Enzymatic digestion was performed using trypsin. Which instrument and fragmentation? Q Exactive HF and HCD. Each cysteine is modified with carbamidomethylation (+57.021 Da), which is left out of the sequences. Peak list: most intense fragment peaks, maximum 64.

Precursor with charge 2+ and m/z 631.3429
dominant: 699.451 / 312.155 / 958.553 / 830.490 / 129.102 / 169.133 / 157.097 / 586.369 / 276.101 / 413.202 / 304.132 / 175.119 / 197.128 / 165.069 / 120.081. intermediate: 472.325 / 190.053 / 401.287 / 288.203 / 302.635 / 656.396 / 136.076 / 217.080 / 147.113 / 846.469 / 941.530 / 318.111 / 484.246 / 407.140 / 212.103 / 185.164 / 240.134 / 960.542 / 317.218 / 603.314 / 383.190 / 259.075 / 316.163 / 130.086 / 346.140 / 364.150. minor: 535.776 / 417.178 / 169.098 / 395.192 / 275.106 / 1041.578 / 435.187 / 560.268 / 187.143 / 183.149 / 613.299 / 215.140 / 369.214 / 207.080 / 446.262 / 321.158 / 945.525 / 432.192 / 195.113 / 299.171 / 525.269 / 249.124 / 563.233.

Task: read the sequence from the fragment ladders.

Charge 2+ and m/z 631.3429 put the neutral mass of the precursor at 1260.671 Da.

From the C-terminus, the y series, with water plus one proton (19.018) as its origin:
y1 175.119: +156.101 = R
y2 288.203: +113.084 = L/I
y3 401.287: +113.084 = L/I
y4 472.325: +71.038 = A
y5 586.369: +114.044 = N
y6 699.451: +113.082 = L/I
y7 830.490: +131.039 = M
y8 958.553: +128.063 = Q
Intact peptide (MH+) less the final y ion: 303.13 = a gap that may be M(+15.99) + R (this step gives no order)

b series, reading in from the N-terminus, initial value a proton (1.007):
b(n) 157.097: +156.090 = a gap that may be R, or G + V (this step gives no order)
b(n) 304.132: +147.035 = M(+15.99)
b(n) 432.192: +128.060 = Q
b(n) 563.233: +131.041 = M

The steps fix [156.090 Da]M(ox)QMLNALLR, where a mass stands for residues that they leave open. Each L may be isoleucine.

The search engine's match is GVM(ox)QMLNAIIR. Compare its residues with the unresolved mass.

156.090: GV, 156.090 by calculation
Peptide mass: 1260.668 Da (calculated).

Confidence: confident
Labelled peaks: 129.102 a2, 157.097 b2, 175.119 y1, 240.134 b3-CH4SO, 276.101 M(ox)Q internal, 288.203 y2, 299.171 LNA internal, 304.132 b3, 401.287 y3, 407.140 M(ox)QM internal, 432.192 b4, 472.325 y4, 563.233 b5, 586.369 y5, 699.451 y6, 830.490 y7, 941.530 y8-NH3, 958.553 y8